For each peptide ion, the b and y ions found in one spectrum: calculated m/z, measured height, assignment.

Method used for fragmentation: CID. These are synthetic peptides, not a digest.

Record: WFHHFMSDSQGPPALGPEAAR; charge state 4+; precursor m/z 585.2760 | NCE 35
<pre>
175.119 : 1 <y1>
203.429 : 1 <b4 3+>
246.156 : 1 <y2>
252.452 : 1 <b5 3+>
272.148 : 29 <y5 2+>
296.132 : 1 <b6 3+>
300.659 : 21 <y6 2+>
317.193 : 4 <y3>
334.155 : 1 <b2>
357.201 : 12 <y7 2+>
378.174 : 2 <b5 2+>
392.719 : 1 <y8 2+>
435.182 : 1 <b10 3+>
441.246 : 2 <y9 2+>
443.694 : 3 <b6 2+>
446.236 : 8 <y4>
454.189 : 3 <b11 3+>
471.214 : 2 <b3>
486.540 : 7 <b12 3+>
487.211 : 1 <b7 2+>
489.772 : 15 <y10 2+>
518.891 : 54 <b13 3+>
542.570 : 52 <b14 3+>
543.289 : 78 <y5>
580.265 : 1 <b15 3+>
588.240 : 1 <b9 2+>
599.272 : 37 <b16 3+>
600.310 : 85 <y6>
608.273 : 1 <b4>
623.297 : 1 <y18 3+>
652.269 : 9 <b10 2+>
668.983 : 1 <y19 3+>
674.637 : 2 <b18 3+>
680.780 : 18 <b11 2+>
683.341 : 2 <y14 2+>
698.316 : 4 <b19 3+>
713.394 : 15 <y7>
718.006 : 1 <y20 3+>
721.995 : 2 <b20 3+>
726.857 : 1 <y15 2+>
729.306 : 5 <b12 2+>
777.833 : 2 <b13 2+>
784.431 : 2 <y8>
792.378 : 1 <y16 2+>
813.351 : 100 <b14 2+>
865.912 : 1 <y17 2+>
869.893 : 38 <b15 2+>
881.484 : 11 <y9>
886.382 : 1 <b6>
898.404 : 37 <b16 2+>
934.441 : 1 <y18 2+>
973.414 : 1 <b7>
978.537 : 1 <y10>
1011.452 : 1 <b18 2+>
1088.441 : 1 <b8>
1303.531 : 1 <b10>
</pre>

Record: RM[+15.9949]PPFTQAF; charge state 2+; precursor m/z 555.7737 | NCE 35
<pre>
166.086 : 2 <y1>
237.123 : 5 <y2>
304.144 : 4 <b2>
323.163 : 1 <b5 2+>
365.182 : 3 <y3>
373.686 : 1 <b6 2+>
401.197 : 1 <b3>
437.716 : 9 <b7 2+>
466.230 : 2 <y4>
473.234 : 100 <b8 2+>
498.249 : 1 <b4>
613.298 : 1 <y5>
645.318 : 5 <b5>
710.351 : 1 <y6>
746.365 : 3 <b6>
807.404 : 4 <y7>
874.424 : 10 <b7>
945.461 : 3 <b8>
954.439 : 1 <y8>
</pre>

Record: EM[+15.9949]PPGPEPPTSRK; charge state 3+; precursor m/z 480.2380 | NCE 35
<pre>
147.113 : 1 <y1>
152.111 : 1 <y2 2+>
246.150 : 1 <y4 2+>
277.085 : 4 <b2>
294.677 : 1 <y5 2+>
303.214 : 1 <y2>
343.203 : 14 <y6 2+>
374.138 : 1 <b3>
390.246 : 1 <y3>
407.725 : 1 <y7 2+>
456.251 : 3 <y8 2+>
471.191 : 4 <b4>
484.762 : 2 <y9 2+>
491.294 : 1 <y4>
528.212 : 1 <b5>
533.288 : 15 <y10 2+>
581.814 : 100 <y11 2+>
588.346 : 2 <y5>
625.265 : 1 <b6>
646.801 : 1 <b12 2+>
685.399 : 2 <y6>
754.308 : 3 <b7>
814.442 : 1 <y7>
851.360 : 1 <b8>
911.495 : 1 <y8>
968.516 : 1 <y9>
1136.493 : 1 <b11>
</pre>

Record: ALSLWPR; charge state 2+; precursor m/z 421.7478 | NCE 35
<pre>
175.119 : 1 <y1>
185.128 : 28 <b2>
272.160 : 24 <b3>
272.172 : 24 <y2>
286.171 : 1 <y4 2+>
329.687 : 11 <y5 2+>
385.245 : 12 <b4>
386.229 : 6 <y6 2+>
458.251 : 45 <y3>
571.324 : 21 <b5>
571.335 : 21 <y4>
658.367 : 100 <y5>
668.377 : 1 <b6>
771.451 : 1 <y6>
</pre>

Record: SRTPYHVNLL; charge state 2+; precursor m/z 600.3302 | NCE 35
<pre>
244.140 : 2 <b2>
245.186 : 2 <y2>
298.182 : 1 <y5 2+>
303.156 : 1 <b5 2+>
345.188 : 2 <b3>
359.229 : 2 <y3>
371.685 : 11 <b6 2+>
421.219 : 14 <b7 2+>
428.240 : 1 <y7 2+>
442.241 : 1 <b4>
458.297 : 2 <y4>
478.241 : 100 <b8 2+>
478.764 : 100 <y8 2+>
534.783 : 74 <b9 2+>
556.814 : 1 <y9 2+>
595.356 : 1 <y5>
605.304 : 2 <b5>
742.363 : 13 <b6>
758.420 : 1 <y6>
841.432 : 24 <b7>
855.472 : 2 <y7>
955.474 : 2 <b8>
956.520 : 3 <y8>
1068.558 : 1 <b9>
</pre>

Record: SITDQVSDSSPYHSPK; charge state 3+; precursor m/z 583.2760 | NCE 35
<pre>
201.123 : 4 <b2>
234.632 : 1 <y4 2+>
244.166 : 1 <y2>
302.171 : 1 <b3>
316.164 : 1 <y5 2+>
331.198 : 1 <y3>
364.690 : 1 <y6 2+>
408.206 : 1 <y7 2+>
417.198 : 1 <b4>
451.722 : 3 <y8 2+>
468.257 : 1 <y4>
509.235 : 1 <y9 2+>
545.257 : 1 <b5>
552.751 : 2 <y10 2+>
602.286 : 1 <y11 2+>
631.320 : 1 <y5>
644.325 : 1 <b6>
666.315 : 3 <y12 2+>
723.828 : 6 <y13 2+>
728.373 : 1 <y6>
731.357 : 1 <b7>
752.831 : 1 <b14 2+>
774.352 : 100 <y14 2+>
815.405 : 1 <y7>
830.894 : 1 <y15 2+>
846.384 : 1 <b8>
902.437 : 1 <y8>
933.416 : 1 <b9>
1017.464 : 1 <y9>
1020.448 : 1 <b10>
1104.496 : 1 <y10>
1117.501 : 1 <b11>
1203.564 : 1 <y11>
</pre>

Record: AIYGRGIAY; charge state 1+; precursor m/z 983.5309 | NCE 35
<pre>
348.192 : 2 <b3>
366.202 : 1 <y3>
405.213 : 8 <b4>
423.224 : 1 <y4>
561.314 : 78 <b5>
579.325 : 9 <y5>
618.336 : 15 <b6>
636.346 : 14 <y6>
731.420 : 38 <b7>
799.410 : 15 <y7>
802.457 : 100 <b8>
912.494 : 3 <y8>
</pre>

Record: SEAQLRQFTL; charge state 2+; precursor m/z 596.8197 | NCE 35
<pre>
217.082 : 6 <b2>
233.150 : 15 <y2>
288.119 : 4 <b3>
343.185 : 1 <b6 2+>
380.218 : 4 <y3>
389.235 : 1 <y6 2+>
407.214 : 1 <b7 2+>
416.178 : 4 <b4>
453.264 : 1 <y7 2+>
480.749 : 12 <b8 2+>
488.782 : 15 <y8 2+>
508.277 : 13 <y4>
529.262 : 9 <b5>
531.272 : 100 <b9 2+>
553.304 : 1 <y9 2+>
664.378 : 23 <y5>
685.363 : 18 <b6>
777.462 : 14 <y6>
813.421 : 13 <b7>
905.520 : 6 <y7>
960.490 : 36 <b8>
976.557 : 8 <y8>
1061.537 : 3 <b9>
1105.600 : 1 <y9>
</pre>

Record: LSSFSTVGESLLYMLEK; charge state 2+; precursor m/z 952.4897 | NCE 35
<pre>
276.155 : 1 <y2>
288.155 : 1 <b3>
389.239 : 5 <y3>
435.224 : 1 <b4>
520.280 : 10 <y4>
522.256 : 1 <b5>
563.297 : 1 <y9 2+>
623.304 : 1 <b6>
641.342 : 1 <y11 2+>
683.343 : 19 <y5>
691.865 : 1 <y12 2+>
722.372 : 5 <b7>
735.381 : 1 <y13 2+>
779.393 : 2 <b8>
796.427 : 12 <y6>
808.916 : 1 <y14 2+>
852.432 : 3 <y15 2+>
895.948 : 4 <y16 2+>
908.436 : 3 <b9>
909.511 : 9 <y7>
995.468 : 1 <b10>
996.543 : 21 <y8>
1108.552 : 2 <b11>
1125.586 : 14 <y9>
1182.608 : 100 <y10>
1221.636 : 4 <b12>
1281.676 : 20 <y11>
1382.724 : 11 <y12>
1384.699 : 4 <b13>
1469.756 : 12 <y13>
1515.740 : 2 <b14>
1616.824 : 2 <y14>
1628.824 : 2 <b15>
1703.856 : 1 <y15>
1757.867 : 2 <b16>
</pre>

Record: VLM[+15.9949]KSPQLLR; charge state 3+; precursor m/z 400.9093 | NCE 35
<pre>
175.119 : 1 <y1>
201.147 : 1 <y3 2+>
213.160 : 8 <b2>
244.649 : 1 <b4 2+>
265.176 : 1 <y4 2+>
288.165 : 1 <b5 2+>
288.203 : 1 <y2>
313.703 : 3 <y5 2+>
336.691 : 1 <b6 2+>
357.219 : 1 <y6 2+>
360.195 : 1 <b3>
401.287 : 1 <y3>
421.266 : 6 <y7 2+>
457.262 : 1 <b8 2+>
488.290 : 1 <b4>
494.784 : 100 <y8 2+>
513.804 : 1 <b9 2+>
529.346 : 1 <y4>
551.326 : 14 <y9 2+>
575.322 : 1 <b5>
626.398 : 2 <y5>
672.375 : 1 <b6>
713.430 : 2 <y6>
800.433 : 1 <b7>
841.525 : 1 <y7>
913.518 : 1 <b8>
</pre>

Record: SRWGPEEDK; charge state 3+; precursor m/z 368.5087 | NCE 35
<pre>
147.113 : 6 <y1>
196.095 : 1 <y3 2+>
215.614 : 4 <b3 2+>
244.124 : 47 <b4 2+>
244.140 : 47 <b2>
262.140 : 13 <y2>
292.651 : 33 <b5 2+>
309.142 : 100 <y5 2+>
337.653 : 15 <y6 2+>
357.172 : 55 <b6 2+>
391.182 : 29 <y3>
421.693 : 35 <b7 2+>
430.693 : 49 <y7 2+>
479.207 : 11 <b8 2+>
487.241 : 85 <b4>
508.743 : 5 <y8 2+>
520.225 : 34 <y4>
584.294 : 1 <b5>
617.278 : 19 <y5>
674.299 : 2 <y6>
713.337 : 2 <b6>
842.379 : 1 <b7>
860.378 : 1 <y7>
</pre>

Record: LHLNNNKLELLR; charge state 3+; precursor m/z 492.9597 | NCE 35
<pre>
175.119 : 2 <y1>
201.147 : 1 <y3 2+>
239.642 : 1 <b4 2+>
251.150 : 44 <b2>
265.668 : 1 <y4 2+>
288.203 : 2 <y2>
296.664 : 1 <b5 2+>
322.211 : 4 <y5 2+>
353.685 : 1 <b6 2+>
364.234 : 11 <b3>
386.258 : 3 <y6 2+>
401.287 : 14 <y3>
417.733 : 4 <b7 2+>
443.279 : 2 <y7 2+>
474.275 : 12 <b8 2+>
478.277 : 3 <b4>
500.301 : 2 <y8 2+>
530.330 : 31 <y4>
538.796 : 4 <b9 2+>
557.322 : 25 <y9 2+>
592.320 : 2 <b5>
595.338 : 1 <b10 2+>
613.864 : 100 <y10 2+>
643.414 : 29 <y5>
651.880 : 3 <b11 2+>
682.394 : 7 <y11 2+>
706.363 : 5 <b6>
771.509 : 2 <y6>
834.458 : 5 <b7>
885.552 : 1 <y7>
999.595 : 1 <y8>
1113.637 : 1 <y9>
</pre>